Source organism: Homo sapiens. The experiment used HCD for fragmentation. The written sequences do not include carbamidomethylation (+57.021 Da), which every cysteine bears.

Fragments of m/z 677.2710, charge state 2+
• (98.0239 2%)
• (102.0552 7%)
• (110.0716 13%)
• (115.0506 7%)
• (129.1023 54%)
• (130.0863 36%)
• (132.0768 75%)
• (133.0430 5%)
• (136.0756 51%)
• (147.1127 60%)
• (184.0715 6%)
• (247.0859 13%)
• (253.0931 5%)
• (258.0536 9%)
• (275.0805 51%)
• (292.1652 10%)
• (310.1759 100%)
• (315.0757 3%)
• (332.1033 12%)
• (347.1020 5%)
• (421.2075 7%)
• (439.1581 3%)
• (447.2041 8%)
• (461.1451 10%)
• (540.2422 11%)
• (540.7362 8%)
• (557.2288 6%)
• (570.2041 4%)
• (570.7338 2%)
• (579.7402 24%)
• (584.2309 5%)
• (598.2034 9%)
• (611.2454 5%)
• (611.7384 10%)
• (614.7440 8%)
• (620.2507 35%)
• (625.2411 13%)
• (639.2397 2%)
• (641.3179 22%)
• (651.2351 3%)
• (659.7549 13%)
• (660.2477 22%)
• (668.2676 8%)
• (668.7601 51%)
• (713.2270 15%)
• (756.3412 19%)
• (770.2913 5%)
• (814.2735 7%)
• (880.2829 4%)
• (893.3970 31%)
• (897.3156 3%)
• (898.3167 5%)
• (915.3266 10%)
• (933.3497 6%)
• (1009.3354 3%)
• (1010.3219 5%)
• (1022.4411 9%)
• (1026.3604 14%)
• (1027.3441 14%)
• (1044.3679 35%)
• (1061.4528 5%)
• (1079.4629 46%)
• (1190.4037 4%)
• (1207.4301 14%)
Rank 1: NCGEHDTTEYK [99%]
PTMs: only the fixed ones; Calculated mass: 1352.5303 Da; Mass error: -2.1 ppm; Matched intensity: 78%; Bond coverage: 10 of 10; Source protein: Tyrosine-protein phosphatase non-receptor type 6 (PTPN6, P29350); Residues: 381-391; Order taken from the database: none
Annotated peaks:
* 147.1127 = y1
* 310.1759 = y2
* 641.3179 = y5
* 756.3412 = y6
* 893.3970 = y7
* 447.2041 = y7++
* 1022.4411 = y8
* 1079.4629 = y9
* 620.2507 = y10++
* 275.0805 = b2
* 332.1033 = b3
* 461.1451 = b4
* 598.2034 = b5
* 713.2270 = b6
* 814.2735 = b7
* 915.3266 = b8
* 1044.3679 = b9
* 1207.4301 = b10
* 129.1023 = y1-H2O
* 130.0863 = y1-NH3
* 292.1652 = y2-H2O
* 421.2075 = y3-H2O
* 1061.4528 = y9-H2O
* 611.2454 = y10-H2O++
* 611.7384 = y10-NH3++
* 258.0536 = b2-NH3
* 315.0757 = b3-NH3
* 897.3156 = b8-H2O
* 1026.3604 = b9-H2O
* 1027.3441 = b9-NH3
* 1190.4037 = b10-NH3
* 247.0859 = a2
* 570.2041 = a5
* 668.2676 = prec-H2O++
* 668.7601 = prec-NH3++
* 253.0931 = int HD
* 347.1020 = int CGE
* 439.1581 = int GEHD
* 102.0552 = imm E
* 110.0716 = imm H
* 133.0430 = imm C(cam)
* 136.0756 = imm Y